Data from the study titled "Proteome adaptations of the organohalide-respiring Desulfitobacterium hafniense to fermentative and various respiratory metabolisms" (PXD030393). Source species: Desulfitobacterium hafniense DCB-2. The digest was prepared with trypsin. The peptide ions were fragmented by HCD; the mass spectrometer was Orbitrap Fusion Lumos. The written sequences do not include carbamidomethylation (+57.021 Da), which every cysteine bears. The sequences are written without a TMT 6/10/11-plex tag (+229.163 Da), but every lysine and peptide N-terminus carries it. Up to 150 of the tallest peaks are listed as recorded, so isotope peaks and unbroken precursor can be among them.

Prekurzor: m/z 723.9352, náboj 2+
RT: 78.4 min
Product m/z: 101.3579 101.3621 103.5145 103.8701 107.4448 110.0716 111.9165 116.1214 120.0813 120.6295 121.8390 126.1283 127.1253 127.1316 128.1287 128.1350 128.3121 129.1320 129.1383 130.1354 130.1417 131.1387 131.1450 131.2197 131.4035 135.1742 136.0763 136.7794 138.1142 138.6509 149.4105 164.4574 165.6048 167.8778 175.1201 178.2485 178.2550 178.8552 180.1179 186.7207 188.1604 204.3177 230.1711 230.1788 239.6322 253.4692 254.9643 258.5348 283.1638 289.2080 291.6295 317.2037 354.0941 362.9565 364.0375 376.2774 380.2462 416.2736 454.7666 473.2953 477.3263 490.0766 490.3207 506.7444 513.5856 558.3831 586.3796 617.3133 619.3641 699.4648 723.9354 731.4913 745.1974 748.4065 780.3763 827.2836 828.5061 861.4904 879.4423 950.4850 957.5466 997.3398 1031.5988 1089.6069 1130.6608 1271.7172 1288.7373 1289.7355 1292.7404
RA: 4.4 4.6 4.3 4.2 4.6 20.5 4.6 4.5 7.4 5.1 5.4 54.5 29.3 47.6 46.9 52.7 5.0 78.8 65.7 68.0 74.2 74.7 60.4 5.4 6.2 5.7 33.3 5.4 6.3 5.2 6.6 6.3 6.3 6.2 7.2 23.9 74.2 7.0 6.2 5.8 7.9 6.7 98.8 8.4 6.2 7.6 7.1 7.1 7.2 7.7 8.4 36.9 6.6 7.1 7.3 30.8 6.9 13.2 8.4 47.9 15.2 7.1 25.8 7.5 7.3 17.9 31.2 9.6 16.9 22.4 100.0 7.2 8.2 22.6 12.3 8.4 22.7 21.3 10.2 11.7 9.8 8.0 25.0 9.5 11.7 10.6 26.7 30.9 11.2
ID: SVGLIEENK - 0.99
Theoretical neutral mass: 1445.8495 Da | Explained intensity: 67% | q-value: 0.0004 | Protein match: Large ribosomal subunit protein uL23 (rplW, B8G1W8) | Location: 17-25 | Organism: Desulfitobacterium hafniense | Neutral mass: 1445.856 Da
Assignments: {"376.2774": "y1 +K", "490.3207": "y2 +N", "619.3641": "y3 +E", "748.4065": "y4 +E", "861.4904": "y5 +I", "1031.5988": "y7 +GL", "1130.6608": "y8 +V", "317.2037": "b1 +S", "416.2736": "b2 +V", "473.2953": "b3 +G", "586.3796": "b4 +L", "699.4648": "b5 +I", "828.5061": "b6 +E", "957.5466": "b7 +E", "289.2080": "a1", "558.3831": "a4", "723.9354": "precursor++", "230.1711": "cleaved tag", "126.1283": "reporter", "127.1253": "reporter", "127.1316": "reporter", "128.1287": "reporter", "128.1350": "reporter", "129.1320": "reporter", "129.1383": "reporter", "130.1354": "reporter", "130.1417": "reporter", "131.1387": "reporter", "131.1450": "reporter"}